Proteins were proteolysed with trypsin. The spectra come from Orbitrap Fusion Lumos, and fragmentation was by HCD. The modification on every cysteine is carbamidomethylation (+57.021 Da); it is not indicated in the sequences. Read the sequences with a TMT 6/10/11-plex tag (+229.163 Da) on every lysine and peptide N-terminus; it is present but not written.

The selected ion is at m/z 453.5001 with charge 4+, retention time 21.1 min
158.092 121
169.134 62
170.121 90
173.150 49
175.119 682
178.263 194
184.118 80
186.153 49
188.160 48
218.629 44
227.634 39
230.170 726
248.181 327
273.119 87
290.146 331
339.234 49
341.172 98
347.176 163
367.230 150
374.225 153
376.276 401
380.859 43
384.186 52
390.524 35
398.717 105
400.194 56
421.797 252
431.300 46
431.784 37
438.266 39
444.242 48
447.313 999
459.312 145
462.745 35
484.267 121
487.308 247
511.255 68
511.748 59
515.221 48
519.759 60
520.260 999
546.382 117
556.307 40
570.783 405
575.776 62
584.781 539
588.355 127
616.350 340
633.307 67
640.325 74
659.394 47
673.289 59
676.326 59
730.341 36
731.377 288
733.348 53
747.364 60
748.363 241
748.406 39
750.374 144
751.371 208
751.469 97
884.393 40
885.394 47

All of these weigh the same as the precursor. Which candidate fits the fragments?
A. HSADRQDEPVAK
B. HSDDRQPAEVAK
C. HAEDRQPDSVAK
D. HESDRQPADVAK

The answer is HSADRQDEPVAK, option A. A count of matched b and y ions gives 13 for A, 7 for B, 7 for C and 6 for D.

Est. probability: 0.99
Assigned peaks: 184.118: b1++, 218.629: b2-H2O++, 227.634: b2++, 230.170: tag ion, 339.234: a1, 347.176: b7+++, 367.230: b1, 376.276: y1, 398.717: b5++, 400.194: internal DRQ, 447.313: y2, 462.745: b6++, 511.255: b7-H2O++, 511.748: b7-NH3++, 515.221: internal DRQD, 520.260: b7++, 546.382: y3, 575.776: b8-H2O++, 584.781: b8++, 633.307: b9++, 640.325: b4